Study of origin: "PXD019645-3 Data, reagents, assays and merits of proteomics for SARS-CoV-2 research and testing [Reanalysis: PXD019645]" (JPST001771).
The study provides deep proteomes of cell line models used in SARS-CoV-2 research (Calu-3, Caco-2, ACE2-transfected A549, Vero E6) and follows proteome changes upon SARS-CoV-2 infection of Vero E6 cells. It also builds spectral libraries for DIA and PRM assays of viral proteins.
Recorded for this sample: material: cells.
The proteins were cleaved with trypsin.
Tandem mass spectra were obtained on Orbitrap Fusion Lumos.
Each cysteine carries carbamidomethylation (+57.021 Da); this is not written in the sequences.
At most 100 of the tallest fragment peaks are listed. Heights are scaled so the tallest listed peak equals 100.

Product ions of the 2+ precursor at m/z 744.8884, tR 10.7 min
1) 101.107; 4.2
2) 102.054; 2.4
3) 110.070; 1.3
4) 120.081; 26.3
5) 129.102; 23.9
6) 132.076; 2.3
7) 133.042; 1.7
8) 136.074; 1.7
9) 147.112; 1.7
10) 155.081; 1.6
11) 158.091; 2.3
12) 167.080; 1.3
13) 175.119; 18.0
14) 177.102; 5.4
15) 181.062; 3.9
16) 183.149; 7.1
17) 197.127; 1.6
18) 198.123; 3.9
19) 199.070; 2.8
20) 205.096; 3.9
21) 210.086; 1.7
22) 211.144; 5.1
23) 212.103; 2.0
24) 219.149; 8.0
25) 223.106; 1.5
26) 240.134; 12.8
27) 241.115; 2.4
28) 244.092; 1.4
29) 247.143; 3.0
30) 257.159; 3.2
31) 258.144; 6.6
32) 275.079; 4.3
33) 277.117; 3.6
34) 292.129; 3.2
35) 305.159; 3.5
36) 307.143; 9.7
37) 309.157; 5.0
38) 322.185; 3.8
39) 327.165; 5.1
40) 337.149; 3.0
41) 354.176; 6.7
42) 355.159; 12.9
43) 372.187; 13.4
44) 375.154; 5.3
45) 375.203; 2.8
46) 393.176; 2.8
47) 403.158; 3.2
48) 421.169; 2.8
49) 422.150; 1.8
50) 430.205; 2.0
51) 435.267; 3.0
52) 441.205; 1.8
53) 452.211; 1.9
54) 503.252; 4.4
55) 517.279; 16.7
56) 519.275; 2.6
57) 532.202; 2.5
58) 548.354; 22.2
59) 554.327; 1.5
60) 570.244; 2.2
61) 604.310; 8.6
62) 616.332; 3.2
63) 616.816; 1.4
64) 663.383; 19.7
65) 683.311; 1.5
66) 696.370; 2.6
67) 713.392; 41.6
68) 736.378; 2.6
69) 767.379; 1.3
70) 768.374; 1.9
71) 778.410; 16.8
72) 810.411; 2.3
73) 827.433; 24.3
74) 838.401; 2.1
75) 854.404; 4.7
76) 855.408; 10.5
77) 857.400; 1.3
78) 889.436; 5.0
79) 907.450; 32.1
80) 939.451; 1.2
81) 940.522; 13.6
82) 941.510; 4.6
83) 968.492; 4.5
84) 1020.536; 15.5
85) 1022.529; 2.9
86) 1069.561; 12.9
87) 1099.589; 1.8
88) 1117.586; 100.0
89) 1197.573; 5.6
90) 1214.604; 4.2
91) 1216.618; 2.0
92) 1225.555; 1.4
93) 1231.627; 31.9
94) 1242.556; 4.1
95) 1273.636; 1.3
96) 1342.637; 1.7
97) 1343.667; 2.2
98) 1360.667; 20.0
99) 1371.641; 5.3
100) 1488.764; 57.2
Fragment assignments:
y1 +R	175.12
y2 +F	322.19
y3 +I	435.27
y4 +L	548.35
y5 +D	663.38
y6 +D	778.41
y7 +E	907.45
y8 +I	1020.54
y9 +P	1117.59
y10 +N	1231.63
y11 +E	1360.67
b2 +KE	258.14
b3 +N	372.19
y1-NH3	158.09
y2-NH3	305.16
y7-H2O	889.44
y9-H2O	1099.59
y10-NH3	1214.60
b2-H2O	240.13
b2-NH3	241.12
b3-H2O	354.18
b3-NH3	355.16
b4-NH3	452.21
a1	101.11
parent-NH3²⁺	736.38
parent	1488.76
internal-PI-CO	183.15
internal-PI	211.14
internal-NP	212.10
internal-EN	244.09
imm(E)	102.05
imm(F)	120.08
Putative peptide: KENPIEDDLIFR
ID confidence: 99%
Elemental formula: C66H105N17O22; Monoisotopic mass: 1487.7620 Da; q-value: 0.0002; Order taken from the database: none